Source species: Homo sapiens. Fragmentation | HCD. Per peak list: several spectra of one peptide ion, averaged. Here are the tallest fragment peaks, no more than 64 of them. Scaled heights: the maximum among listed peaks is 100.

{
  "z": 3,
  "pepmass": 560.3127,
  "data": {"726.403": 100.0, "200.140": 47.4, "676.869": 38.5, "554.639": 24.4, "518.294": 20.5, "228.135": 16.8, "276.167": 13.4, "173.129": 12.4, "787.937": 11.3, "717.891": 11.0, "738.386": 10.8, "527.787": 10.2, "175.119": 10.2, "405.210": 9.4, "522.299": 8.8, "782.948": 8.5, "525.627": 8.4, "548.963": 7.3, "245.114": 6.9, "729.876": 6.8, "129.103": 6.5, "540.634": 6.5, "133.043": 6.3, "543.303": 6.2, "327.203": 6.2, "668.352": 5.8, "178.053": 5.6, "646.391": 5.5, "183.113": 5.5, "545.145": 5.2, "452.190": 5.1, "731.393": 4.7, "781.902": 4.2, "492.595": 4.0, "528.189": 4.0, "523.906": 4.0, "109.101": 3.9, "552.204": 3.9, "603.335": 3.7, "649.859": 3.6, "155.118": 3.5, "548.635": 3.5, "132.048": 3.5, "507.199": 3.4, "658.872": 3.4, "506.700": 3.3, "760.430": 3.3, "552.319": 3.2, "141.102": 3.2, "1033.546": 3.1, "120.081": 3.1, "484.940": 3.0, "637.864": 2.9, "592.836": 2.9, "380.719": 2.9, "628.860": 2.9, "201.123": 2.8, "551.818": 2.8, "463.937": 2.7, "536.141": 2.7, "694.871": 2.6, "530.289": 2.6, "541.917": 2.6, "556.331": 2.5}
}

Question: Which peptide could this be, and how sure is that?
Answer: NLVFRSTTNKLETR
Estimated confidence: 99%
Not ruled out: none

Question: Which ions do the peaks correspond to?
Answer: 120.081 immonium F, 175.119 y1, 200.140 a2, 228.135 b2, 276.167 y2, 327.203 b3, 380.719 y6++, 405.210 y3, 518.294 y4, 522.299 y13+++, 554.639 p-NH3+++, 603.335 y10++, 628.860 b11-H2O++, 637.864 b11++, 646.391 y5, 668.352 y11-NH3++, 676.869 y11++, 717.891 y12-NH3++, 726.403 y12++, 760.430 y6, 782.948 y13++, 1033.546 b9